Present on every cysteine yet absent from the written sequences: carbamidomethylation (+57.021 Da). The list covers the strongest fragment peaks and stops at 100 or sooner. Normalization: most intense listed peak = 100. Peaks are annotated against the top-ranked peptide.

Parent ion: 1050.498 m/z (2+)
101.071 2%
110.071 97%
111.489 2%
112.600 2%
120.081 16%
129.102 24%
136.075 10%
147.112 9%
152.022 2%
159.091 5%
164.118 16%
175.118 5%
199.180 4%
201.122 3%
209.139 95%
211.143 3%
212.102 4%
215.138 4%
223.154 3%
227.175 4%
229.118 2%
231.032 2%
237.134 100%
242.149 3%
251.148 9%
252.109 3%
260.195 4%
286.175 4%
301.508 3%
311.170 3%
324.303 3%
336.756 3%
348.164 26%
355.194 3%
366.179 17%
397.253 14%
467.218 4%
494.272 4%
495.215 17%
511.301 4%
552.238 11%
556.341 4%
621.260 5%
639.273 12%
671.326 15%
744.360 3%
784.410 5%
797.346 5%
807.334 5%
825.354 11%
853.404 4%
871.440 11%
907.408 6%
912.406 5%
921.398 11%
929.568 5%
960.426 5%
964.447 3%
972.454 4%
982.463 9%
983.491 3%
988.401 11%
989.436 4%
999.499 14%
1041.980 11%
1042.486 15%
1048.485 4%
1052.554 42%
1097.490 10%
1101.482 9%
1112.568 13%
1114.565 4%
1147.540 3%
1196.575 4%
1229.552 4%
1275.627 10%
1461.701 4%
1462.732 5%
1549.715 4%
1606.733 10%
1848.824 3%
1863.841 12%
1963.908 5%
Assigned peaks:
mz,ion
147.112,y1+
260.195,y2+
397.253,y3+
511.301,y4+
671.326,y5+
784.410,y6+
871.440,y7+
999.499,y8+
1112.568,y9+
1275.627,y10+
1461.701,y11+
1863.841,y15+
237.134,b2+
366.179,b3+
495.215,b4+
552.238,b5+
639.273,b6+
825.354,b7+
988.401,b8+
1101.482,b9+
1229.552,b10+
129.102,y1-H2O+
494.272,y4-NH3+
982.463,y8-NH3+
348.164,b3-H2O+
621.260,b6-H2O+
807.334,b7-H2O+
209.139,a2+
1041.980,p-NH3++
201.122,internal SL
223.154,internal HL-CO
229.118,internal VE
242.149,internal IQ
251.148,internal HL
252.109,internal NH
101.071,Imm-Q
110.071,Imm-H
136.075,Imm-Y
159.091,Imm-W
1042.486,p-NH3++ isotope
Best match: HVEEGSWYIQSLCNHLK, probability 99%
Modifications: only the fixed ones
Chemical formula: C93H138N26O28S
Calculated monoisotopic mass: 2098.9895 Da
Intensity explained: 73%
Bonds covered: 15 of 16
From protein: Caspase-10 (CASP10, Q92851)
Protein positions: 451-467
Taxon: Homo sapiens

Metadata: Sample origin: Homo sapiens. Sample conditions: run type: fraction series; strain: HCCLM3; material: cells; health: hepatocellular carcinoma; method: Q Exactive, data-dependent LC-MS/MS. MS2 fragmentation method: HCD.